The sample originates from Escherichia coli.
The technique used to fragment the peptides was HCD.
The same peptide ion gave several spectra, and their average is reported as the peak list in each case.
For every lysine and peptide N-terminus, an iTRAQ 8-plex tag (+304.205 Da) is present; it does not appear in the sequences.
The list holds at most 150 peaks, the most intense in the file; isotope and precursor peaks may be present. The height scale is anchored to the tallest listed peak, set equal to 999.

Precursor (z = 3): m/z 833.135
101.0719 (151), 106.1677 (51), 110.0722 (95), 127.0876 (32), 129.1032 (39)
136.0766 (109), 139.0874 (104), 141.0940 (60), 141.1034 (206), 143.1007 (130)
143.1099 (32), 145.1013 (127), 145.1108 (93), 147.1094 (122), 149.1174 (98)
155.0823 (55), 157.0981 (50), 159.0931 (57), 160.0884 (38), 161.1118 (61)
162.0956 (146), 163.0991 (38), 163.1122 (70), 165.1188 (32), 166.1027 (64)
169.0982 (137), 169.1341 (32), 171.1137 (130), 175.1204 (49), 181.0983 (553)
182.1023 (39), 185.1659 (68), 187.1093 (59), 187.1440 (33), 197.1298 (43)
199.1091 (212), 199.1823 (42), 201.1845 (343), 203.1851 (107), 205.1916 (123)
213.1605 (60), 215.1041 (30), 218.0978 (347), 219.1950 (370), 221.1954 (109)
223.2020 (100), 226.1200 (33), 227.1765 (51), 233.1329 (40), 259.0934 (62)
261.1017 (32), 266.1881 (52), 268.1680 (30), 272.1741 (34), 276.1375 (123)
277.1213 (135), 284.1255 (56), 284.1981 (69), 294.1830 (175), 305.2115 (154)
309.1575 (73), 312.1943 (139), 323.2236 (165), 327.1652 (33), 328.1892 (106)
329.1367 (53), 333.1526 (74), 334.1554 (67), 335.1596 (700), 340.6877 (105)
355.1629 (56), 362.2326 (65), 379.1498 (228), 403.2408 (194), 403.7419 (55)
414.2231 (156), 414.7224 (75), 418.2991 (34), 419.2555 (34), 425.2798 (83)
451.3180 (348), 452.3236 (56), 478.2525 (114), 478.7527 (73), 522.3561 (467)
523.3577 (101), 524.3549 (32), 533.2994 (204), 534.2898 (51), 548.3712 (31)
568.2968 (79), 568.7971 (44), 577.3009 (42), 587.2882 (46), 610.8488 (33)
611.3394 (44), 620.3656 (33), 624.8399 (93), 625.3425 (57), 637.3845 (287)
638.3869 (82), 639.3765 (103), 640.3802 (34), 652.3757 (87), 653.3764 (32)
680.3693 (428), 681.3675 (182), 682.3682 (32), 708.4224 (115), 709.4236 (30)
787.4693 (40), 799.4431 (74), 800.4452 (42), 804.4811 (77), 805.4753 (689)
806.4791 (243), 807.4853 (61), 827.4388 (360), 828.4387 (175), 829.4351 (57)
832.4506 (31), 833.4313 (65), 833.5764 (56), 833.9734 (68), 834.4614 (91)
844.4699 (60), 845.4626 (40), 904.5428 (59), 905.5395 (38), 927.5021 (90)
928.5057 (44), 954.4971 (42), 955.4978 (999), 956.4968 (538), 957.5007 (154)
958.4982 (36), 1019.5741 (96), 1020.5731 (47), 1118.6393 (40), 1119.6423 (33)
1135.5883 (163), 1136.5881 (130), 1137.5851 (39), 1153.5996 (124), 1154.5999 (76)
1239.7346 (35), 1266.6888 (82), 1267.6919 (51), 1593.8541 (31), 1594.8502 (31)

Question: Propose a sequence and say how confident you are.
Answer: GGNFFQPTILVDVPAN(deam)AK
P(correct): 99%

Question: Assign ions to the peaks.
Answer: 101.07 immonium Q; 268.17 internal-VPA; 284.13 internal-PAN(deam); 294.18 internal-PTI-H2O; 305.21 tag ion; 309.16 internal-QPT-H2O; 312.19 internal-PTI; 327.17 internal-QPT; 328.19 internal-LVD; 355.16 internal-PAN(deam)A; 362.23 b1; 403.24 y5++; 403.74 y5++ isotope; 419.26 b2; 425.28 internal-PTIL; 451.32 y1; 452.32 y1 isotope; 522.36 y2; 523.36 y2 isotope; 524.35 y2 2nd isotope; 533.30 b3; 637.38 y3; 638.39 y3 isotope; 639.38 internal-PTILVD; 640.38 internal-PTILVD isotope; 652.38 a4; 653.38 a4 isotope; 680.37 b4; 681.37 b4 isotope; 682.37 b4 2nd isotope; 708.42 y4; 709.42 y4 isotope; 799.44 a5; 800.45 a5 isotope; 805.48 y5; 806.48 y5 isotope; 807.49 y5 2nd isotope; 827.44 b5; 828.44 b5 isotope; 829.44 b5 2nd isotope; 904.54 y6; 905.54 y6 isotope; 927.50 a6; 928.51 a6 isotope; 955.50 b6; 956.50 b6 isotope; 957.50 b6 2nd isotope; 958.50 b6 3rd isotope; 1019.57 y7; 1020.57 y7 isotope; 1118.64 y8; 1119.64 y8 isotope; 1135.59 b8-H2O; 1136.59 b8-H2O isotope; 1137.59 b8-H2O 2nd isotope; 1153.60 b8; 1154.60 b8 isotope; 1266.69 b9; 1267.69 b9 isotope; 1593.85 b12; 1594.85 b12 isotope

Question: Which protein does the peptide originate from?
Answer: Succinate-semialdehyde dehydrogenase [NADP(+)] GabD (gabD, P25526), residues 364 to 381.

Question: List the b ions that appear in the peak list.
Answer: b1, b2, b3, b4, b5, b6, b8, b9 and b12.